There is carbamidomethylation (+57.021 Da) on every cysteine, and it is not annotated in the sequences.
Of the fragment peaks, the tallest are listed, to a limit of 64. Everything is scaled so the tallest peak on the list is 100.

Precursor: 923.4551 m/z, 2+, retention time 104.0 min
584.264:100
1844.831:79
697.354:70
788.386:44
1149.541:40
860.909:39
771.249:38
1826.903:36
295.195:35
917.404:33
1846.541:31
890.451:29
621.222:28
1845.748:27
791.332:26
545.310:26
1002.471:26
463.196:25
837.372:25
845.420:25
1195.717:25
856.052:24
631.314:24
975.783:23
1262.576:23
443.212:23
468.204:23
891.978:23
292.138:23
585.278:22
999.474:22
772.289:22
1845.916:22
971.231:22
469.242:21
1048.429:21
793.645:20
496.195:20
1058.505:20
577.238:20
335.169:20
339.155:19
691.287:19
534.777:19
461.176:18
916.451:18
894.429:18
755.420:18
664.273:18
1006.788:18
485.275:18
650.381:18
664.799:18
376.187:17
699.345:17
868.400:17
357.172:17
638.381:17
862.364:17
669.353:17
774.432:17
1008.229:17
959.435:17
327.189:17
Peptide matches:
1. [Gln->pyro-Glu]-QPIFDLFDVENEIQR - secure
Calculated monoisotopic mass: 1844.8945 Da
Precursor mass error: +0.6 ppm
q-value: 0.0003
Protein match: Ribonuclease G (rng, P0A9J2)
Residues: 264-278
Species: Escherichia coli
Observed mass: 1844.896 Da
Order not shown by the fragments: Q1-F4, E10-N11, E12-R15
Fragment ions: b5 at 584.264, b6 at 697.354, y6 at 788.386, y9 at 1149.541, y4 at 545.310, y8 at 1002.471, b4 at 469.242, b9 at 1058.505, internal NEI at 357.172, a6 at 669.353, b8 at 959.435

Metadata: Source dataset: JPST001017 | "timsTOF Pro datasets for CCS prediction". Species sampled: Escherichia coli. Conditions of this sample: run type: fraction series; extract: tryptic digest, SCX StageTip fractionation; fraction: SCX fraction 1. The digest was prepared with trypsin. Spectra were acquired on timsTOF Pro.